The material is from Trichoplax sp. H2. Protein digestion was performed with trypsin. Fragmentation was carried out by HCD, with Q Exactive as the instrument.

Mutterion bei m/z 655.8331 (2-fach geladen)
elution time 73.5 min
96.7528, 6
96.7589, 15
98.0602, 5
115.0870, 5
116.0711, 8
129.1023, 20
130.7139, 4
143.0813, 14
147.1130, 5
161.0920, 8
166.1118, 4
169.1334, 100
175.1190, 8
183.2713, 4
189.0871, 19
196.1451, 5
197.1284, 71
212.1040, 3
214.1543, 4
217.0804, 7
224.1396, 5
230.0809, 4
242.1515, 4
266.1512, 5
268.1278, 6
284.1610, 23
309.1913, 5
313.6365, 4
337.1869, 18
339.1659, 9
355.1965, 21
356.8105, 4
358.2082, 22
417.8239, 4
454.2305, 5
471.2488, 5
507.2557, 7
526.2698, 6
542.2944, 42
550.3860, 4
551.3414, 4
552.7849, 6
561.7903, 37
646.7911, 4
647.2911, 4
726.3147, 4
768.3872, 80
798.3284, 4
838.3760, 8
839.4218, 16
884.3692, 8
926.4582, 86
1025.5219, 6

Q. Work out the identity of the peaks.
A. y1 at 147.1130, y3 at 358.2082, y5 at 542.2944, y7 at 768.3872, y8 at 839.4218, y9 at 926.4582, y10 at 1025.5219, y11(2+) at 561.7903, b2 at 189.0871, y1-H2O at 129.1023, y11-H2O(2+) at 552.7849, b3-H2O at 268.1278, b5-H2O at 454.2305, a2 at 161.0920, int(PV-CO) at 169.1334, int(PV) at 197.1284, int(PN) at 212.1040, int(PVS-H2O) at 266.1512, int(PVS) at 284.1610, int(PVSA) at 355.1965

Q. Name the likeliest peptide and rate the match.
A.
1) STPVSAPEPSPNK	0.99

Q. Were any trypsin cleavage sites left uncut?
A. Missed sites: 0.

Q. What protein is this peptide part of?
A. U2 snRNP-associated SURP motif-containing protein (TRIADDRAFT_51296, B3RIF0, Trichoplax adhaerens), residues 119 to 131.

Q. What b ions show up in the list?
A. b2.

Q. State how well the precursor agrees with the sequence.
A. The expected m/z is 655.8330, making the error +0.2 ppm.